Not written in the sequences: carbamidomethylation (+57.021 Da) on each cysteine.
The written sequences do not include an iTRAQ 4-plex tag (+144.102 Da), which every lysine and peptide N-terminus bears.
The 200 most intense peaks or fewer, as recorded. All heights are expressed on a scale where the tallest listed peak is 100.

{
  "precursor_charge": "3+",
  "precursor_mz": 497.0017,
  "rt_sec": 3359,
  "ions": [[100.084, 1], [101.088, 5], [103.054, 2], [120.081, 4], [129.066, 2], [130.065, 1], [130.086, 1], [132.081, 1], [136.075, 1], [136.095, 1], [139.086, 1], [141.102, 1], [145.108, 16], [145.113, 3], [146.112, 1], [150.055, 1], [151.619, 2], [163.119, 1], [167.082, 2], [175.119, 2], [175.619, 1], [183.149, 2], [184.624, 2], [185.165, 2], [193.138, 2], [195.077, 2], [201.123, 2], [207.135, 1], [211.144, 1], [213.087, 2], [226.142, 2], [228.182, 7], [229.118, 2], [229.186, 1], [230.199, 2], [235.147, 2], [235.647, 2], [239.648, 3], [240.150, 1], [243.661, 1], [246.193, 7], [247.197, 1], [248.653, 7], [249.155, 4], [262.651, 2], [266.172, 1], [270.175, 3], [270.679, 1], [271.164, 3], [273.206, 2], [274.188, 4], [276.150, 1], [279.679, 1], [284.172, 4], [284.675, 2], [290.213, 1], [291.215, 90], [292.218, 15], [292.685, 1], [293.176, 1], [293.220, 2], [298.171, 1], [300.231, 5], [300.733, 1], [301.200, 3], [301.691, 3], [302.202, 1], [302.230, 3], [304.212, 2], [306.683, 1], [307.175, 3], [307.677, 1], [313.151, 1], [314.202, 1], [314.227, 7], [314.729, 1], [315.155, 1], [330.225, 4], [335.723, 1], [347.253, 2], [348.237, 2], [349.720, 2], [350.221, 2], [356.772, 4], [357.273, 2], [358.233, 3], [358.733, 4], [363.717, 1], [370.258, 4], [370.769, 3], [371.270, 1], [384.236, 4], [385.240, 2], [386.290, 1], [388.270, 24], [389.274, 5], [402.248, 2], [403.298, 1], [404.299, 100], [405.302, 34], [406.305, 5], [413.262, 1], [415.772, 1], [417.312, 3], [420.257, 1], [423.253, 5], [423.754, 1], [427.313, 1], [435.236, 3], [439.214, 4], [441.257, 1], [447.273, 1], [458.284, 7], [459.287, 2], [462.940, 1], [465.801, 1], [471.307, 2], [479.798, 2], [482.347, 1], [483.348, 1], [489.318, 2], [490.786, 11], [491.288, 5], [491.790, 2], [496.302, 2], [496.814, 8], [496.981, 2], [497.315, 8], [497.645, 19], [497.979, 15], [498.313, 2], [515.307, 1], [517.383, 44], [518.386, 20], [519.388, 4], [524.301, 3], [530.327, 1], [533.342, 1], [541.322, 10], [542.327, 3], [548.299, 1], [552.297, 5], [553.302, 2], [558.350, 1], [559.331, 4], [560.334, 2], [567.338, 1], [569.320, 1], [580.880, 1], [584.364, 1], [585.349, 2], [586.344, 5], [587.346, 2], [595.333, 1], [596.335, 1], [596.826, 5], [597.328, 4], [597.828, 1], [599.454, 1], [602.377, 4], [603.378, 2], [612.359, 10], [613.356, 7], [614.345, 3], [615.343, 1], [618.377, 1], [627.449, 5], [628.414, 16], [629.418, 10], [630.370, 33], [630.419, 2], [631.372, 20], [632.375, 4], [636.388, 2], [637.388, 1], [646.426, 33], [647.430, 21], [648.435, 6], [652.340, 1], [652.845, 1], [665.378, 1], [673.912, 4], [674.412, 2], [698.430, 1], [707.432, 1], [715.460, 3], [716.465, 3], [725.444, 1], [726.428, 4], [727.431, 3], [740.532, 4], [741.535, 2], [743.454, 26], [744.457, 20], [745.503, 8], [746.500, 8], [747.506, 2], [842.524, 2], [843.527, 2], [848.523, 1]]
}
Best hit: KPLIIFTPK (very high)
Modified residues: only the fixed ones
Formula: C65[13C]9H125N14[15N]3O14
Theoretical neutral mass: 1487.9805 Da
Bond coverage: 7 of 8
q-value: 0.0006
Neutral mass: 1487.983 Da
Explained peaks: y1 = 291.22, y2 = 388.27, y3 = 489.32, y4 = 636.39, b1 = 417.31, b3 = 627.45, b3(2+) = 314.23, b4 = 740.53, b4(2+) = 370.77, b5(2+) = 427.31, y1-H2O = 273.21, y1-NH3 = 274.19, y2-H2O = 370.26, y3-H2O = 471.31, y4-H2O = 618.38, a3 = 599.45, Imm-F = 120.08, y1 iso1 = 292.22, y1 iso2 = 293.22, b3(2+) iso1 = 314.73, b4(2+) iso1 = 371.27, y2 iso1 = 389.27, y4 iso1 = 637.39, b4 iso1 = 741.54

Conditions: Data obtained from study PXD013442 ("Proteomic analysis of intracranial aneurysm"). The origin of the sample is Homo sapiens. Sample conditions: material: brain vessel tissue; groups in itraq mix: control and three intracranial aneurysm subgroups (pooled). The proteins had been digested by trypsin. Tandem mass spectra were obtained on LTQ Orbitrap by means of HCD fragmentation.